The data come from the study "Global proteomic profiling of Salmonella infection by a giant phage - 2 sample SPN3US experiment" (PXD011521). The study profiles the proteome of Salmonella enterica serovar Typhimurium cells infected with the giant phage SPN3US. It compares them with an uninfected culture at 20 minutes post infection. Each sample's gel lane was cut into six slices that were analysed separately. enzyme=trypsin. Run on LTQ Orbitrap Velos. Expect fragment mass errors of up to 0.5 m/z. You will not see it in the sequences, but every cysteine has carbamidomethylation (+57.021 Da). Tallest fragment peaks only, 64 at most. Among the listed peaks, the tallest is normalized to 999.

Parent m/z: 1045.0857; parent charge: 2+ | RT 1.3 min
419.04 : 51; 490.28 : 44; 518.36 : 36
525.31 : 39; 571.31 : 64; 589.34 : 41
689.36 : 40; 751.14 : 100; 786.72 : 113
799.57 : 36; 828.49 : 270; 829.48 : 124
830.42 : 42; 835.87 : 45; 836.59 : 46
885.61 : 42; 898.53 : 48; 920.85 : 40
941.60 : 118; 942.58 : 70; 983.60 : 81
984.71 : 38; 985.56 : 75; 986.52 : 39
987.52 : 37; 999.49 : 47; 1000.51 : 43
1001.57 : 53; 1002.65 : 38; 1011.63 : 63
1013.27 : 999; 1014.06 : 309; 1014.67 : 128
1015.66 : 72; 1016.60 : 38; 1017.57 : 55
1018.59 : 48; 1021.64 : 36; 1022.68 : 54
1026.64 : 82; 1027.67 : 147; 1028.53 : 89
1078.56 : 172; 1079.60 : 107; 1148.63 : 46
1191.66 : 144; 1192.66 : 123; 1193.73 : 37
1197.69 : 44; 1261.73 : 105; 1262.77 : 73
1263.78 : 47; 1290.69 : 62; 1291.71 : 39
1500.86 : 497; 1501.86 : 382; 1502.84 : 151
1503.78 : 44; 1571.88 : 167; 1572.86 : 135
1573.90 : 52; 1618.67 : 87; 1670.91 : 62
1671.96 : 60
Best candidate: TM[Oxidation]AVVAPLVLHLPAEEIAAK, 99%
Modified residues: oxidation on M2
Error: -4.0 ppm
Explained intensity: 52%
Bond coverage: 9 of 19
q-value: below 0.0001
Ions assigned:
b4: 419.04
a5: 490.28
b5: 518.36
b6-H2O: 571.31
b6: 589.34
y14²⁺: 751.14
y15²⁺: 786.72
b8: 799.57
y8: 828.49
y8 isotope: 829.48
y17²⁺: 885.61
b9: 898.53
y9: 941.60
y9 isotope: 942.58
a10: 983.60
y19-H2O²⁺: 985.56
b10: 1011.63
y10: 1078.56
y10 isotope: 1079.60
b11: 1148.63
y11: 1191.66
y11 isotope: 1192.66
b12: 1261.73
b12 isotope: 1262.77
y12: 1290.69
y12 isotope: 1291.71
y14: 1500.86
y14 isotope: 1501.86
y15: 1571.88
y15 isotope: 1572.86